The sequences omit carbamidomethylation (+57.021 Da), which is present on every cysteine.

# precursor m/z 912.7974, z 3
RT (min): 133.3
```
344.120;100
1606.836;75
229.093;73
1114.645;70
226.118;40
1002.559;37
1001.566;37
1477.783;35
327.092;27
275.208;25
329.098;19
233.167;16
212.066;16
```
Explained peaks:
275.208 → y2 +KK
1001.566 → y9
1114.645 → y10 +L
1477.783 → y13 +SEF
1606.836 → y14 +E
229.093 → b2 +NN
344.120 → b3 +D
212.066 → b2-NH3
327.092 → b3-NH3
Assignment: NNDVQLADFIESEFLGEQVEAIKK [0.90]
Error: +1.8 ppm | Intensity explained: 80% | Order taken from the database: V4-I10, S12-F14, G16-I22

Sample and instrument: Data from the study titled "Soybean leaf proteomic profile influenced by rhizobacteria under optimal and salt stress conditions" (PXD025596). This sample is of Glycine max origin. Sample details: material: leaf; setting: growth chamber, vermiculite; time: 28 days after planting. Proteolysis was carried out with trypsin. The mass spectrometer used for acquisition was Q Exactive HF.